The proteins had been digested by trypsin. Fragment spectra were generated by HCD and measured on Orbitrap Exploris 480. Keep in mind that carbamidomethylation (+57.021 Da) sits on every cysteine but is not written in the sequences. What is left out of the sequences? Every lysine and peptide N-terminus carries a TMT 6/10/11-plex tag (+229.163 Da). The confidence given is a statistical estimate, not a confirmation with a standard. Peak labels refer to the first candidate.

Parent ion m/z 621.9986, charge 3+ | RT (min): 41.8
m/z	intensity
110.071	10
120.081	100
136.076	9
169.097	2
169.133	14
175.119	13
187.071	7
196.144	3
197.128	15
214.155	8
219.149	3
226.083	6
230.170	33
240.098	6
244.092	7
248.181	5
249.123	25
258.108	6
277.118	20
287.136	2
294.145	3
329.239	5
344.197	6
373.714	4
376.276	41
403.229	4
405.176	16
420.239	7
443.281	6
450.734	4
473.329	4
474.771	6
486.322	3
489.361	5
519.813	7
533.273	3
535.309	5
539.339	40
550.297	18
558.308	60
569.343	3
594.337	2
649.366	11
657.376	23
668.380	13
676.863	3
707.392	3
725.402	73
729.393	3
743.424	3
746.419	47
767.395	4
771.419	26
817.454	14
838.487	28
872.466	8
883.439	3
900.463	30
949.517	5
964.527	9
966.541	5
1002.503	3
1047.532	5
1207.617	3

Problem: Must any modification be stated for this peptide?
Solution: Negative.

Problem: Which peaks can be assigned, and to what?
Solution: 175.12 y1; 403.23 y3; 550.30 y4; 649.37 y5; 746.42 y6; 373.71 y6^2+; 817.45 y7; 964.53 y8; 1207.62 y10; 329.24 b1; 443.28 b2; 558.31 b3; 657.38 b4; 771.42 b5; 900.46 b6; 1047.53 b7; 287.14 y2-NH3; 533.27 y4-NH3; 729.39 y6-NH3; 883.44 b6-NH3; 743.42 a5; 872.47 a6; 169.10 int(AP); 169.13 int(PV-CO); 197.13 int(PV); 226.08 int(NE-H2O); 244.09 int(NE); 249.12 int(EF-CO); 277.12 int(EF); 344.20 int(PVF); 120.08 imm. F; 230.17 whole tag

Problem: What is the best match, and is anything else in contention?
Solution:
- VNDVNEFAPVFVER | 99%

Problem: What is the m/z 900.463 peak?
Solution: Peak at m/z 900.463, assigned b6: the first 6 residues (VNDVNE), charge 1+.

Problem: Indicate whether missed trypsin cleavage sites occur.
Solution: No missed sites.

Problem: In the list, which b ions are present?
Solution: b1, b2, b3, b4, b5, b6 and b7.

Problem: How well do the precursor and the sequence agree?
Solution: That is an error of +0.5 ppm, since the calculated m/z is 621.9983.